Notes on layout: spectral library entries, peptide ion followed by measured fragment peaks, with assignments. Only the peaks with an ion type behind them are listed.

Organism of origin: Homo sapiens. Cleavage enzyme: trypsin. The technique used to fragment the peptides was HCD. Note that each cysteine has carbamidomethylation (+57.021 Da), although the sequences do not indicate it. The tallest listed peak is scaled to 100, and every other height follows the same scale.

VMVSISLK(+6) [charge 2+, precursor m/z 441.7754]
135.123 = 5 "y(1)-H2O"
136.106 = 2 "y(1)-NH3"
153.133 = 8 "y(1)"
159.113 = 1 "internal VS-CO"
173.129 = 3 "internal SI-CO"
183.113 = 2 "internal SI-H2O"
187.108 = 3 "internal VS"
201.124 = 4 "internal SI"
203.121 = 100 "a(2)"
231.116 = 30 "b(2)"
248.206 = 1 "y(2)-H2O"
266.217 = 9 "y(2)"
270.145 = 3 "internal SIS-H2O"
282.181 = 4 "internal VSI-H2O"
288.156 = 4 "internal SIS"
300.139 = 2 "internal MVS-H2O"
300.191 = 2 "internal VSI"
318.148 = 3 "internal MVS"
326.720 = 1 "y(6)++"
330.183 = 1 "b(3)"
335.239 = 1 "y(3)-H2O"
353.249 = 21 "y(3)"
387.224 = 6 "internal VSIS"
401.240 = 1 "internal SISL"
466.333 = 7 "y(4)"
553.366 = 37 "y(5)"
634.425 = 4 "y(6)-H2O"
652.434 = 91 "y(6)"
765.465 = 1 "y(7)-H2O"
783.475 = 45 "y(7)"
Reliability: very strong

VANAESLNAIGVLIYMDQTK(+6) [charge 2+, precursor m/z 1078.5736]
143.118 = 10 "a(2)"
158.092 = 6 "internal AN-CO"
171.113 = 12 "b(2)"
186.087 = 26 "internal AN"
201.087 = 10 "internal AE"
201.122 = 7 "internal SL"
257.124 = 10 "internal ANA"
285.156 = 47 "b(3)"
315.129 = 11 "internal NAE"
328.198 = 9 "a(4)"
356.191 = 29 "b(4)"
382.241 = 13 "y(3)"
386.167 = 10 "internal ANAE"
402.164 = 10 "internal NAES"
468.212 = 9 "b(5)-NH3"
485.240 = 12 "b(5)"
497.278 = 19 "y(4)"
554.268 = 10 "b(6)-H2O"
572.274 = 14 "b(6)"
628.305 = 28 "y(5)"
667.350 = 8 "b(7)-H2O"
668.338 = 8 "b(7)-NH3"
685.362 = 11 "b(7)"
782.383 = 14 "b(8)-NH3"
791.369 = 64 "y(6)"
799.419 = 10 "b(8)"
853.429 = 10 "b(9)-NH3"
870.432 = 27 "b(9)"
904.447 = 24 "y(7)"
1017.534 = 45 "y(8)"
1173.626 = 100 "y(10)"
Reliability: very strong

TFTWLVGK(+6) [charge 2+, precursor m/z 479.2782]
120.081 = 10 "immonium F"
129.102 = 3 "internal VG-CO"
135.122 = 5 "y(1)-H2O"
136.106 = 3 "y(1)-NH3"
153.133 = 7 "y(1)"
157.097 = 1 "internal VG"
159.092 = 12 "immonium W"
192.144 = 3 "y(2)-H2O"
210.154 = 16 "y(2)"
221.128 = 100 "a(2)"
249.123 = 16 "b(2)"
260.139 = 5 "internal TW-CO"
272.177 = 2 "internal WL-CO"
288.134 = 18 "internal TW"
300.170 = 4 "internal WL"
309.223 = 19 "y(3)"
350.170 = 2 "b(3)"
401.218 = 20 "internal TWL"
417.192 = 2 "internal FTW-H2O"
419.749 = 4 "y(7)-H2O++"
422.306 = 13 "y(4)"
435.199 = 2 "internal FTW"
470.273 = 5 "prec-H2O++"
500.288 = 3 "internal TWLV"
518.239 = 2 "b(4)-H2O"
608.387 = 12 "y(5)"
631.324 = 2 "b(5)-H2O"
691.420 = 3 "y(6)-H2O"
709.434 = 43 "y(6)"
838.493 = 2 "y(7)-H2O"
856.502 = 5 "y(7)"
Reliability: very strong

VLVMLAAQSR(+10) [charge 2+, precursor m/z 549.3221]
185.128 = 15 "y(1)"
185.165 = 89 "a(2)"
203.122 = 17 "internal VM-CO"
213.160 = 95 "b(2)"
231.117 = 12 "internal VM"
312.228 = 33 "b(3)"
344.199 = 12 "internal LVM"
471.253 = 23 "y(4)"
542.292 = 56 "y(5)"
655.377 = 70 "y(6)"
786.416 = 100 "y(7)"
885.485 = 82 "y(8)"
998.563 = 23 "y(9)"
Reliability: very strong